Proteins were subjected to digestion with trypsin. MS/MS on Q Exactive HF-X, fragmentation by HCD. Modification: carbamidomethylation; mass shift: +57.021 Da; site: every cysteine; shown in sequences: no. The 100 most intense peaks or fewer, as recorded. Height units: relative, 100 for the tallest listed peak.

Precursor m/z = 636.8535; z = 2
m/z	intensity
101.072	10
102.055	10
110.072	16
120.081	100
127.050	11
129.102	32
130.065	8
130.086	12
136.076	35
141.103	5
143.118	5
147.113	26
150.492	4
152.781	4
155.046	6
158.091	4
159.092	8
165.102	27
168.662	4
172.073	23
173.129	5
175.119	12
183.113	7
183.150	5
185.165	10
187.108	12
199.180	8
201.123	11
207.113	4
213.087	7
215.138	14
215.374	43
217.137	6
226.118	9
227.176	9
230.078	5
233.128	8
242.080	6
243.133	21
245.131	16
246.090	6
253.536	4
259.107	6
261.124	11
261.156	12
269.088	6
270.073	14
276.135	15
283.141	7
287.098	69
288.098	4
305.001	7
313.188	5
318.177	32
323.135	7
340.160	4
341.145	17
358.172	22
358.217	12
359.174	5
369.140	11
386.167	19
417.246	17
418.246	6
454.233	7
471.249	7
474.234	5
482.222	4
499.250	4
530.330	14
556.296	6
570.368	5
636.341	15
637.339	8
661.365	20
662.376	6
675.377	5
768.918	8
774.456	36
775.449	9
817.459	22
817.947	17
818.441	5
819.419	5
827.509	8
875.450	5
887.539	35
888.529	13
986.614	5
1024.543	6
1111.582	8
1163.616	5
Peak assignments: 147.113 -> y1 +K; 261.156 -> y2 +N; 318.177 -> y3 +G; 417.246 -> y4 +V; 530.330 -> y5 +L; 661.365 -> y6 +M; 774.456 -> y7 +I; 887.539 -> y8 +I; 986.614 -> y9 +V; 172.073 -> b2 +GN; 287.098 -> b3 +D; 386.167 -> b4 +V; 499.250 -> b5 +I; 129.102 -> y1-H2O; 130.086 -> y1-NH3; 155.046 -> b2-NH3; 269.088 -> b3-H2O; 270.073 -> b3-NH3; 369.140 -> b4-NH3; 482.222 -> b5-NH3; 358.172 -> a4; 358.217 -> int. IIM; 359.174 -> a4 isotope; 418.246 -> y4 isotope
What it could be: {"GNDVIIMLVGNK": 0.99}
PTMs: none; Formula: C55H97N15O17S; Calculated mass: 1271.6908 Da; Error: +1.3 ppm; Share of listed intensity explained: 37%; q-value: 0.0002